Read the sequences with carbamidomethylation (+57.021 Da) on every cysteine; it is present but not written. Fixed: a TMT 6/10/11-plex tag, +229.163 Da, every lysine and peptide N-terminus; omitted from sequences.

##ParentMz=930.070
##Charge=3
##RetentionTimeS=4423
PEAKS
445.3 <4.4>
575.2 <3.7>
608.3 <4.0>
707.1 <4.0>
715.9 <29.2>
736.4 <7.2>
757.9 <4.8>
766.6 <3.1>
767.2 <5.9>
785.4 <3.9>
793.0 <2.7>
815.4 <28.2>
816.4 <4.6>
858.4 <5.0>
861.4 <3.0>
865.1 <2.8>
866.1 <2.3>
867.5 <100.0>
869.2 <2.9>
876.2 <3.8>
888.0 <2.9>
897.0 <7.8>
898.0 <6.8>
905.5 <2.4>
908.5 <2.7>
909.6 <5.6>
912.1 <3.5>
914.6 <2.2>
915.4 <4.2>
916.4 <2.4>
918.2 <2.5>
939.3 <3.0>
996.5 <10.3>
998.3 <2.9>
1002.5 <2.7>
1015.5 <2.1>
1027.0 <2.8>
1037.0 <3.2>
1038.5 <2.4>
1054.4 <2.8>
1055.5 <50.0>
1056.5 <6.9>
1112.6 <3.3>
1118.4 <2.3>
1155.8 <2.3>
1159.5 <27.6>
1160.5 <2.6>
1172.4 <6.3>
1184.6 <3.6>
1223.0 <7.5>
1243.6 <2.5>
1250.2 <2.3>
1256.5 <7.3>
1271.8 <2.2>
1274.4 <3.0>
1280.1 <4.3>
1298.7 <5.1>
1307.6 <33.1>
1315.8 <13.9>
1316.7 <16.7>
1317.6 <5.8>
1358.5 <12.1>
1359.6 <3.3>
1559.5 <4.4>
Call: NTYQGFN(+0.98)GMDRDYGPGSYGGMDR, 0.98
Formula: C115[13C]4H171N32[15N]O41S2
Monoisotopic mass: 2787.1856 Da
Bonds covered: 17 of 22
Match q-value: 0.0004
Protein: DBIRD complex subunit ZNF326 (ZNF326, Q5BKZ1)
Position in protein: 14-36
Species: Homo sapiens
Measured neutral mass: 2787.188 Da
Residues whose order the peaks leave open: F6-N7, P15-G16, S17-G20
What each peak is:
b2	445.3
b3	608.3
y13 2+	715.9
b4	736.4
b11 2+	757.9
y7	785.4
b12 2+	815.4
y16 2+	867.5
b13 2+	897.0
y9	939.3
y10	996.5
y18 2+	998.3
b16 2+	1002.5
y19 2+	1027.0
b7-NH3	1038.5
b7	1055.5
b7 13C	1056.5
b8	1112.6
y11	1159.5
y11 13C	1160.5
y21 2+	1172.4
b20 2+	1184.6
y22 2+	1223.0
b9	1243.6
b21 2+	1250.2
y12-H2O	1256.5
y12	1274.4
b22 2+	1307.6
b10	1358.5
b10 13C	1359.6

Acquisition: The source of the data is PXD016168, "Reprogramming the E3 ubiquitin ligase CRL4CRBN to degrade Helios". Taxonomy: Homo sapiens. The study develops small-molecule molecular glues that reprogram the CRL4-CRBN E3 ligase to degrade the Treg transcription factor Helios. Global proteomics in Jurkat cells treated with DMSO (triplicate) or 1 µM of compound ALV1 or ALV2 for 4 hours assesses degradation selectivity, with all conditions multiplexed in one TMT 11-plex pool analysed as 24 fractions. The sample: run type: fraction series; strain: Jurkat; material: cells; health: T-cell acute lymphoblastic leukemia cell line; time: 4 hours; tmt channels: vehicle (DMSO) x3, ALV1 1 µM, ALV2 1 µM; fraction: 3. Protease: trypsin. Instrument: Orbitrap Fusion Lumos (fragmentation by CID). Fragment m/z values are accurate only to about 0.5.